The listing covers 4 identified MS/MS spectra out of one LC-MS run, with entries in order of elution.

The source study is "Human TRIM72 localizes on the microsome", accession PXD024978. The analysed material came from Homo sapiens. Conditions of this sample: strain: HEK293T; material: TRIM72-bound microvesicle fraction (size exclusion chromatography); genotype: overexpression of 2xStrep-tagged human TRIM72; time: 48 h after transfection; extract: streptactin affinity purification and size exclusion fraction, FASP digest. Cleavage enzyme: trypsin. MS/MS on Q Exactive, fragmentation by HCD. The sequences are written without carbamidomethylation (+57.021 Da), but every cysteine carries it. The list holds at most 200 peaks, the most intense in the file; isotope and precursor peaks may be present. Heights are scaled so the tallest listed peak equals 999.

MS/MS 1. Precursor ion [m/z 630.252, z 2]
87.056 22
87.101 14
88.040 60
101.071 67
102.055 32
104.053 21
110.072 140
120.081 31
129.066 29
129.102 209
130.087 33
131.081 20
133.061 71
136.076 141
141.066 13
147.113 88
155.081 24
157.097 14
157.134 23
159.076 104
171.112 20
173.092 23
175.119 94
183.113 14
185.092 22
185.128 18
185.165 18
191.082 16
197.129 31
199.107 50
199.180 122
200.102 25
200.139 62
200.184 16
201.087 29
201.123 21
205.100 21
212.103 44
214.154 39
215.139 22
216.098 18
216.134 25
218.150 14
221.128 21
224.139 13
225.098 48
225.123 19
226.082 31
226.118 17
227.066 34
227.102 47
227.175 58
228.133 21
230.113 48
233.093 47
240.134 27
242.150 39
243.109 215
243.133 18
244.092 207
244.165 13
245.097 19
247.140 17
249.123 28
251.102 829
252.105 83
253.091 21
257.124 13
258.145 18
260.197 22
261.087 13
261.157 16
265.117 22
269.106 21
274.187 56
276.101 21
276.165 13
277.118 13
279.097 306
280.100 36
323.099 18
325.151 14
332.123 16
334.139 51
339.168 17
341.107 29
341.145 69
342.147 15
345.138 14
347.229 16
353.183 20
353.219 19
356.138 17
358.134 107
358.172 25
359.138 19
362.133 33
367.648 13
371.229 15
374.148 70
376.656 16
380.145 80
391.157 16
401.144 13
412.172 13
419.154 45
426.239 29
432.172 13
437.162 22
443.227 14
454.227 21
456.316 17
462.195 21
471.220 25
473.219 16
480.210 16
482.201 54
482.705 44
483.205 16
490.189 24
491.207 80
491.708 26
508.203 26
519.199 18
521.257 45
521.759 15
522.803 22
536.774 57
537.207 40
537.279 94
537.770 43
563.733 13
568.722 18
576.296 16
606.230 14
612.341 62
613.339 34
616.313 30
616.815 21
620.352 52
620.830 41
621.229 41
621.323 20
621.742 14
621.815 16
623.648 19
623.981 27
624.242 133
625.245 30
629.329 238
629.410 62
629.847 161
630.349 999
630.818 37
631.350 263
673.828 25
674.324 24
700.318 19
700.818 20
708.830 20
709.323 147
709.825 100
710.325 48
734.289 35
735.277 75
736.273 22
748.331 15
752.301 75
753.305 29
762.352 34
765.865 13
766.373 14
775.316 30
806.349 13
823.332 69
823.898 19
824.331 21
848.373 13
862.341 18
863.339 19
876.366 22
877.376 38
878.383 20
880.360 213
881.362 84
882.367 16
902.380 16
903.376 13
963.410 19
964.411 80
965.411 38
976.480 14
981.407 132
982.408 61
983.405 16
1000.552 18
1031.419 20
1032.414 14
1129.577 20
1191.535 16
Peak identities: 243.109 = y2 +HS | 374.148 = y3 +M | 537.207 = y4 +Y | 624.242 = y5 +S | 752.301 = y6 +Q | 376.656 = y6(2+) | 823.332 = y7 +A | 412.172 = y7(2+) | 880.360 = y8 +G | 981.407 = y9 +T | 491.207 = y9(2+) | 279.097 = b2 +DY | 380.145 = b3 +T | 437.162 = b4 +G | 508.203 = b5 +A | 225.098 = y2-H2O | 356.138 = y3-H2O | 519.199 = y4-H2O | 606.230 = y5-H2O | 734.289 = y6-H2O | 735.277 = y6-NH3 | 367.648 = y6-H2O(2+) | 863.339 = y8-NH3 | 432.172 = y8-NH3(2+) | 482.201 = y9-H2O(2+) | 563.733 = y10-H2O(2+) | 261.087 = b2-H2O | 362.133 = b3-H2O | 419.154 = b4-H2O | 490.189 = b5-H2O | 568.722 = b10-H2O(2+) | 88.040 = a1 | 251.102 = a2 | 480.210 = a5 | 621.742 = precursor-NH3(2+) | 129.066 = int GA | 131.081 = int TG-CO | 141.066 = int TG-H2O | 159.076 = int TG | 200.102 = int AQ | 212.103 = int TGA-H2O | 216.098 = int QS | 230.113 = int TGA | 257.124 = int GAQ | 265.117 = int YT | 269.106 = int MH | 358.172 = int TGAQ | 101.071 = Q immonium | 104.053 = M immonium | 110.072 = H immonium | 136.076 = Y immonium | 252.105 = a2 13C | 280.100 = b2 13C | 482.705 = y9-H2O(2+) 13C | 483.205 = y9-H2O(2+) 13C2 | 491.708 = y9(2+) 13C | 625.245 = y5 13C | 753.305 = y6 13C | 824.331 = y7 13C | 881.362 = y8 13C | 882.367 = y8 13C2 | 982.408 = y9 13C | 983.405 = y9 13C2
Suggested sequence: DYTGAQSYMHS - 99%
Backbone bonds with an ion: 8 of 10
Precursor neutral mass: 1258.489 Da

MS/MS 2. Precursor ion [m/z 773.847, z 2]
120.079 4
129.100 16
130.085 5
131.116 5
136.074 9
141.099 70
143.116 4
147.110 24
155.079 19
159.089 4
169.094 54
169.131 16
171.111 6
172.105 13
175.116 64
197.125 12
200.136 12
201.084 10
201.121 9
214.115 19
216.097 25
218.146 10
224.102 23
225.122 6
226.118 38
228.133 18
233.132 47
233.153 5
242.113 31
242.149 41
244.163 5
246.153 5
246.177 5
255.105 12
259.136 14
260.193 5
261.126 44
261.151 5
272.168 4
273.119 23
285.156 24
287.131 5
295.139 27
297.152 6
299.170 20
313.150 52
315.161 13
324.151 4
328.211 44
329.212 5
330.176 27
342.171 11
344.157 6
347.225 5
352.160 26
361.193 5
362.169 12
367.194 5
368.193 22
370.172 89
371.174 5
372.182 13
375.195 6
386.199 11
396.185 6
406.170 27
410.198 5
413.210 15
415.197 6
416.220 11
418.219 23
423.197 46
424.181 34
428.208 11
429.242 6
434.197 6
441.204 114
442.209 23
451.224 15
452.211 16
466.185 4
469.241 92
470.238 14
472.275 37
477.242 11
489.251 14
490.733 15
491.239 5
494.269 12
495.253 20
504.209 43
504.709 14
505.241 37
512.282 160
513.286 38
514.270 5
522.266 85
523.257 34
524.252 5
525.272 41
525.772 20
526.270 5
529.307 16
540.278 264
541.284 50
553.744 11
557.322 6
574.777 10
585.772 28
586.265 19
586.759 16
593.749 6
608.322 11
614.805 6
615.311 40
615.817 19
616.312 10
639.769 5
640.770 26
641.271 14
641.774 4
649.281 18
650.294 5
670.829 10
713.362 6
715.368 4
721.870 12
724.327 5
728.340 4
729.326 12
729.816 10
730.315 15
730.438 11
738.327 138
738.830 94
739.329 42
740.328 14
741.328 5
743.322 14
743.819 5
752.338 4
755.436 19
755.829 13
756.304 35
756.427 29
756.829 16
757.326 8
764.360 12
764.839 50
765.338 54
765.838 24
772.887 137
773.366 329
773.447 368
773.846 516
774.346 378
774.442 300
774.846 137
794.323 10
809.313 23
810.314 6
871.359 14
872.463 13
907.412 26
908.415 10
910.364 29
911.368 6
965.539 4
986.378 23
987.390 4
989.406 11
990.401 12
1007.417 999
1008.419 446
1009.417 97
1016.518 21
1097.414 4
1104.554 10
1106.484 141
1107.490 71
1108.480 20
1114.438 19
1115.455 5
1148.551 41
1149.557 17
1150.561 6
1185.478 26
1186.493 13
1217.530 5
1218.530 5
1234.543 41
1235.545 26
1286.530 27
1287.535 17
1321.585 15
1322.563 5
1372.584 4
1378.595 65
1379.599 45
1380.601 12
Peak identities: 175.116 = y1 +R | 361.193 = y2 +W | 418.219 = y3 +G | 489.251 = y4 +A | 649.281 = y5 +C | 809.313 = y6 +C | 910.364 = y7 +T | 1007.417 = y8 +P | 504.209 = y8(2+) | 1106.484 = y9 +V | 553.744 = y9(2+) | 1234.543 = y10 +Q | 1321.585 = y11 +S | 1378.595 = y12 +G | 738.327 = y13(2+) +P | 169.094 = b2 +AP | 226.118 = b3 +G | 313.150 = b4 +S | 441.204 = b5 +Q | 540.278 = b6 +V | 1372.584 = b13 | 989.406 = y8-H2O | 990.401 = y8-NH3 | 1217.530 = y10-NH3 | 729.326 = y13-H2O(2+) | 729.816 = y13-NH3(2+) | 295.139 = b4-H2O | 423.197 = b5-H2O | 424.181 = b5-NH3 | 522.266 = b6-H2O | 523.257 = b6-NH3 | 141.099 = a2 | 285.156 = a4 | 413.210 = a5 | 512.282 = a6 | 764.839 = precursor-H2O(2+) | 765.338 = precursor-NH3(2+) | 773.846 = precursor(2+) | 216.097 = int SQ | 224.102 = int PGS-H2O | 228.133 = int QV | 242.113 = int PGS | 273.119 = int GSQ | 370.172 = int PGSQ | 469.241 = int PGSQV | 159.089 = W immonium | 371.174 = int PGSQ 13C | 442.209 = b5 13C | 504.709 = y8(2+) 13C | 513.286 = a6 13C | 541.284 = b6 13C | 730.315 = y13-NH3(2+) 13C | 738.830 = y13(2+) 13C | 739.329 = y13(2+) 13C2 | 765.838 = precursor-NH3(2+) 13C | 774.346 = precursor(2+) 13C | 774.846 = precursor(2+) 13C2 | 810.314 = y6 13C | 911.368 = y7 13C | 1008.419 = y8 13C | 1009.417 = y8 13C2 | 1107.490 = y9 13C | 1218.530 = y10-NH3 13C | 1235.545 = y10 13C | 1379.599 = y12 13C | 1380.601 = y12 13C2
Suggested sequence: APGSQVPTCCAGWR - 99%
Backbone bonds with an ion: 13 of 13
Precursor neutral mass: 1545.679 Da

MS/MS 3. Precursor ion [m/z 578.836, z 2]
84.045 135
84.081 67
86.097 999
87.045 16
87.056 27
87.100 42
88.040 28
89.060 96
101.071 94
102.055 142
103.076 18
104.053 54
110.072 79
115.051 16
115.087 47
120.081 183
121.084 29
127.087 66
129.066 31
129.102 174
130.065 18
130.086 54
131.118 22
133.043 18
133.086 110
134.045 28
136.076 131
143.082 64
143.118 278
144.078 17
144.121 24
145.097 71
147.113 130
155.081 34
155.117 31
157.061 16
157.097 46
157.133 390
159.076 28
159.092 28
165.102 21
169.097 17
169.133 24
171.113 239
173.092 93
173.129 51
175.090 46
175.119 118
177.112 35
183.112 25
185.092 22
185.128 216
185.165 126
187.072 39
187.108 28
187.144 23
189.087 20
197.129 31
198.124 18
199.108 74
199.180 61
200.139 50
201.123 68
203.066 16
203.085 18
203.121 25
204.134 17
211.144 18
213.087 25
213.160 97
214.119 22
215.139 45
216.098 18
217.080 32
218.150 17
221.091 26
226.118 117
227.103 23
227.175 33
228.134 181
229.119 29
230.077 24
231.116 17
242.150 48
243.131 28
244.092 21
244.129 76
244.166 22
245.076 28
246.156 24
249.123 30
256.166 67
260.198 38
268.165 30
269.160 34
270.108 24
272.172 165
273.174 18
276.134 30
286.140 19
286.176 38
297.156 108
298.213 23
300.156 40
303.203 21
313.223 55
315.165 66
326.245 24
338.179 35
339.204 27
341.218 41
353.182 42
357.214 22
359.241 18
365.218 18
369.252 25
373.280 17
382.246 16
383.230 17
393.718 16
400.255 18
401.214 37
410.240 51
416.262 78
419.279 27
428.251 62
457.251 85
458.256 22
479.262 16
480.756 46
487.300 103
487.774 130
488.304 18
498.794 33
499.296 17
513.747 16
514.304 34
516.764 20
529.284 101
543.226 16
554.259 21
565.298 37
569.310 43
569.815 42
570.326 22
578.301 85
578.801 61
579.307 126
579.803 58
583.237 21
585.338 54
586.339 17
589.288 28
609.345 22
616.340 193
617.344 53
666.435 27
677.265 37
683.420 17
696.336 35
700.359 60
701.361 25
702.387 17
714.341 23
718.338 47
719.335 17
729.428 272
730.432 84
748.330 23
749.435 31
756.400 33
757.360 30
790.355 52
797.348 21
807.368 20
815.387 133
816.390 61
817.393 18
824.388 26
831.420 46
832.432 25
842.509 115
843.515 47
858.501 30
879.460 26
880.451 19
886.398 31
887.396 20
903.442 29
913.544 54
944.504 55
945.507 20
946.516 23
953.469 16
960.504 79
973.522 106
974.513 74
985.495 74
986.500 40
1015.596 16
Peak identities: 175.119 = y1 +R | 246.156 = y2 +A | 359.241 = y3 +L | 416.262 = y4 +G | 487.300 = y5 +A | 616.340 = y6 +E | 729.428 = y7 +L | 365.218 = y7(2+) | 842.509 = y8 +L | 913.544 = y9 +A | 143.082 = b2 +AA | 244.129 = b3 +T | 315.165 = b4 +A | 428.251 = b5 +L | 498.794 = y10-H2O(2+) | 226.118 = b3-H2O | 297.156 = b4-H2O | 410.240 = b5-H2O | 115.087 = a2 | 400.255 = a5 | 570.326 = precursor-NH3(2+) | 242.150 = int AGL | 268.165 = int TAL-H2O | 286.176 = int TAL | 298.213 = int ALL | 357.214 = int ATAL | 84.045 = E-H2O immonium | 86.097 = L/I immonium | 102.055 = E immonium | 87.100 = L/I immonium 13C | 488.304 = y5 13C | 499.296 = y10-H2O(2+) 13C | 617.344 = y6 13C | 730.432 = y7 13C | 843.515 = y8 13C
Suggested sequence: AATALLEAGLAR - 99%
Backbone bonds with an ion: 10 of 11
Precursor neutral mass: 1155.657 Da

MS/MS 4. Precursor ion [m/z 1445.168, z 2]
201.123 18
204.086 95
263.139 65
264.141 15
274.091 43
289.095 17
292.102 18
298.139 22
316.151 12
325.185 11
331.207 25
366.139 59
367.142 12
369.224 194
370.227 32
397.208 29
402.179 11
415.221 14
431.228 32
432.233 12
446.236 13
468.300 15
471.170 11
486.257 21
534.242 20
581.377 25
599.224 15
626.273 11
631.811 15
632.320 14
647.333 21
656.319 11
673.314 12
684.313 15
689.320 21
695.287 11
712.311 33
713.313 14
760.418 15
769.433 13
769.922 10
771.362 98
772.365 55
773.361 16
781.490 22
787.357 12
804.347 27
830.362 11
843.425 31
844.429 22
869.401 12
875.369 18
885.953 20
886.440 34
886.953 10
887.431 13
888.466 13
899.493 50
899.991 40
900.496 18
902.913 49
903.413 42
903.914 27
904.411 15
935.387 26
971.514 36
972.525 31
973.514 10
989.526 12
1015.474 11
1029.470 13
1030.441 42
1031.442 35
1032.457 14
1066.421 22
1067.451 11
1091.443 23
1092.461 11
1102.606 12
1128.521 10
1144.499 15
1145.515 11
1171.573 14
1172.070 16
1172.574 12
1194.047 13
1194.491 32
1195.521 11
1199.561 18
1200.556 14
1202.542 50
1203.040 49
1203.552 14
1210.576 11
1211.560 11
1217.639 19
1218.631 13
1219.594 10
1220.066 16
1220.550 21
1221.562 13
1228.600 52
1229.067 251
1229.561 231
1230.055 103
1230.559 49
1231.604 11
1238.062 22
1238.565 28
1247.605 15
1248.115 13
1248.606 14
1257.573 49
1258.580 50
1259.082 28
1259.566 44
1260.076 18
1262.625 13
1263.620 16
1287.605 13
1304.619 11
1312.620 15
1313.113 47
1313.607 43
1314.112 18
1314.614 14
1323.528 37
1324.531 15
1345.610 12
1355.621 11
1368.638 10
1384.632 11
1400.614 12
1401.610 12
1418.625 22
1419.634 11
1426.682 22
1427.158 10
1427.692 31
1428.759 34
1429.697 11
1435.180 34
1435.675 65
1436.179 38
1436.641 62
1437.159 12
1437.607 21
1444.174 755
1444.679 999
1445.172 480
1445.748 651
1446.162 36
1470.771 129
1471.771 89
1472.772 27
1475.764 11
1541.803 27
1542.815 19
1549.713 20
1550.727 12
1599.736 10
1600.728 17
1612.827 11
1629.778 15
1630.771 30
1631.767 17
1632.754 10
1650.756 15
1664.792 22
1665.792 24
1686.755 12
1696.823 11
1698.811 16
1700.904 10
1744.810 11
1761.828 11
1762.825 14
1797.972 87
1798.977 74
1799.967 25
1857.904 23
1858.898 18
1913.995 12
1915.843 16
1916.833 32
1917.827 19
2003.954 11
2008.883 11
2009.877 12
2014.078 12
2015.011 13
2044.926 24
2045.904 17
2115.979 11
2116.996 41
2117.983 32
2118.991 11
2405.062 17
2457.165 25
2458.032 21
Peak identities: 331.207 = y3 +GVR | 446.236 = y4 +D | 689.320 = y6 +QD | 804.347 = y7 +D | 935.387 = y8 +M | 1066.421 = y9 +M | 1194.491 = y10 +Q | 1323.528 = y11 +E | 1436.641 = y12 +L | 1549.713 = y13 +L | 1650.756 = y14 +T | 2008.883 = y17 +DDQ | 1202.542 = y21(2+) | 1238.062 = y22(2+) +A | 1287.605 = y23(2+) +V | 316.151 = b3 +DIS | 415.221 = b4 +V | 486.257 = b5 +A | 1418.625 = y12-H2O | 1194.047 = y21-NH3(2+) | 1229.067 = y22-H2O(2+) | 298.139 = b3-H2O | 397.208 = b4-H2O | 201.123 = a2 | 1445.172 = precursor(2+) | 325.185 = int PLN | 1203.040 = y21(2+) 13C | 1203.552 = y21(2+) 13C2 | 1229.561 = y22-H2O(2+) 13C | 1230.055 = y22-H2O(2+) 13C2 | 1230.559 = y22-H2O(2+) 13C3 | 1238.565 = y22(2+) 13C | 1324.531 = y11 13C | 1419.634 = y12-H2O 13C | 1550.727 = y13 13C | 2009.877 = y17 13C
Suggested sequence: DISVAPLNADDQTLLEQMMDQDDGVR - 99%
Backbone bonds with an ion: 15 of 25
Precursor neutral mass: 2888.321 Da